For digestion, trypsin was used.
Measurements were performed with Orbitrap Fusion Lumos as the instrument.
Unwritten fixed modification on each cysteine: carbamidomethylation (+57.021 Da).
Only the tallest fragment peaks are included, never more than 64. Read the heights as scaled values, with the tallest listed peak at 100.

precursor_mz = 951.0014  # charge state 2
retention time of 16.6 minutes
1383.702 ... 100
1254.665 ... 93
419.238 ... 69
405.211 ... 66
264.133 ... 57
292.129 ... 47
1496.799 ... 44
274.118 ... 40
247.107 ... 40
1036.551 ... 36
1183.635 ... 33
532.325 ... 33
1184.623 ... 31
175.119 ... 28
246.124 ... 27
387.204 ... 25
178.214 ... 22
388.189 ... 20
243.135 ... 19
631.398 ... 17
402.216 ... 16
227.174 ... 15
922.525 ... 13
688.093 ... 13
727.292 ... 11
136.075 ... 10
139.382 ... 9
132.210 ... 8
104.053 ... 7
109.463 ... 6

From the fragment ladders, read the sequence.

Precursor m/z 951.0014 at 2+ works out to 1899.988 Da neutral mass.

y series | from C-terminus | start H2O + H+ (19.018):
y1 175.119: +156.101 = R
y3 419.238: +244.119 = a gap that may be F + P, or L/I + M (this step gives no order)
y4 532.325: +113.087 = L/I
y5 631.398: +99.073 = V
y7 922.525: +291.127 = a gap that may be Q + Y (this step gives no order)
y8 1036.551: +114.026 = N
y9 1183.635: +147.084 = F
y10 1254.665: +71.030 = A
y11 1383.702: +129.037 = E
y12 1496.799: +113.097 = L/I
Last y ion to whole peptide (MH+): 404.20 = a gap, left open

Here is the b series, read from the N-terminus and starting from a proton (1.007):
b2 292.129: +291.122 = a gap that may be Q + Y (this step gives no order)
b3 405.211: +113.082 = L/I

The steps fix [291.122]LLEAFN[291.127]VL[244.119]R, where a mass stands for residues that they leave open. Each L may be isoleucine.

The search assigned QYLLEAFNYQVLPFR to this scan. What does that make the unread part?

QY accounts for the 291.122 gap (calc. 291.122).
YQ accounts for the 291.127 gap (calc. 291.122).
PF accounts for the 244.119 gap (calc. 244.121).
Calculated mass 1899.988 Da; observed 1899.988 Da.

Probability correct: 0.99
Fragment assignments: 136.075 is imm(Y), 175.119 is y1, 227.174 is internal-LL, 243.135 is internal-LE, 264.133 is a2, 274.118 is b2-H2O, 292.129 is b2, 387.204 is b3-H2O, 388.189 is b3-NH3, 402.216 is y3-NH3, 405.211 is b3, 419.238 is y3, 532.325 is y4, 631.398 is y5, 922.525 is y7, 1036.551 is y8, 1183.635 is y9, 1254.665 is y10, 1383.702 is y11, 1496.799 is y12